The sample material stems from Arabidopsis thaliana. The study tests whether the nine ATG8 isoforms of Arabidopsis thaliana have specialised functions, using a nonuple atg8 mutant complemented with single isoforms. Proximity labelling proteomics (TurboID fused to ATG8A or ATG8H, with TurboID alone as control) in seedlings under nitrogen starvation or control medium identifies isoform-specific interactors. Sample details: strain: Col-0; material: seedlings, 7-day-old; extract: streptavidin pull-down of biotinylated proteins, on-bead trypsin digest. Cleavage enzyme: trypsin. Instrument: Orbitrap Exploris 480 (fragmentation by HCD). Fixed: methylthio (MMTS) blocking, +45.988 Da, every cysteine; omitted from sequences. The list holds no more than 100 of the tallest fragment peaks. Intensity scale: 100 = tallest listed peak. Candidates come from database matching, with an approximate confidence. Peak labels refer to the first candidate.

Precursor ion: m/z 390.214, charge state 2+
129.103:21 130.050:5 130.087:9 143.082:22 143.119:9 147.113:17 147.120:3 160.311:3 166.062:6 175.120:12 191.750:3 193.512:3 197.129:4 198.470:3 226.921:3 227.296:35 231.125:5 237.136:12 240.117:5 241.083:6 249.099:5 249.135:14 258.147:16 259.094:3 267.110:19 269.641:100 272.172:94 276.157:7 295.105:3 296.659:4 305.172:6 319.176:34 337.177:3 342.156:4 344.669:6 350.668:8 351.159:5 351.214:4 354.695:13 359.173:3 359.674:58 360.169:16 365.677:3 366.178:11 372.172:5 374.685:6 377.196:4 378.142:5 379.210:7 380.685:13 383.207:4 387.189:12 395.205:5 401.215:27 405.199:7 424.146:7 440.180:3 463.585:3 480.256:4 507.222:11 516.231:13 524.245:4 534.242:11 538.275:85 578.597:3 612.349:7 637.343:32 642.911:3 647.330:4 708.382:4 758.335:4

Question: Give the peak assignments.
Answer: 143.082 -> b2 | 175.120 -> y1 | 237.136 -> internal-VH | 249.099 -> internal-HE-18 | 267.110 -> internal-HE | 269.641 -> y4^2 | 272.172 -> y2 | 319.176 -> y5^2 | 351.214 -> a4 | 354.695 -> y6^2 | 366.178 -> internal-VHE | 379.210 -> b4 | 383.207 -> y3-18 | 401.215 -> y3 | 538.275 -> y4 | 637.343 -> y5 | 708.382 -> y6

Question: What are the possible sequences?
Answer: AAVHEPR (prob. 0.90)

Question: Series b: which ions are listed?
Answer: b2 and b4.

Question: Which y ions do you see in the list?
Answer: y1, y2, y3, y4, y5 and y6.

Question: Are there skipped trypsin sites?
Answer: No site was missed.